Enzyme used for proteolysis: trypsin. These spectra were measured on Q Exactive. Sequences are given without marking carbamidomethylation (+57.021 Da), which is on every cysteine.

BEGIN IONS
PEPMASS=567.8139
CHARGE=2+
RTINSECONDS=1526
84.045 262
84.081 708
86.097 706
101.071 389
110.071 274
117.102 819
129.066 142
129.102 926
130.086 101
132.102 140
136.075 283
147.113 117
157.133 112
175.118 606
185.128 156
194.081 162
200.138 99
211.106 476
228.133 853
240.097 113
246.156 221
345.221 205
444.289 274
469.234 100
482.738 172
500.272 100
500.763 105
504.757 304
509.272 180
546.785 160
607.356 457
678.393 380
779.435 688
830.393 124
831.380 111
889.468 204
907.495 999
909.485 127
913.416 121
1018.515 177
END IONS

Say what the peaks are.
175.118 y1 +R
246.156 y2 +A
345.221 y3 +V
444.289 y4 +V
607.356 y5 +Y
678.393 y6 +A
779.435 y7 +T
907.495 y8 +Q
228.133 b2 +VQ
889.468 b8
1018.515 y9-NH3
509.272 y9-H2O^2+
211.106 b2-NH3
200.138 a2
84.045 imm(Q-NH3)
101.071 imm(Q)
136.075 imm(Y)

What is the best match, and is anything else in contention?
- VQQTAYVVAR [0.99]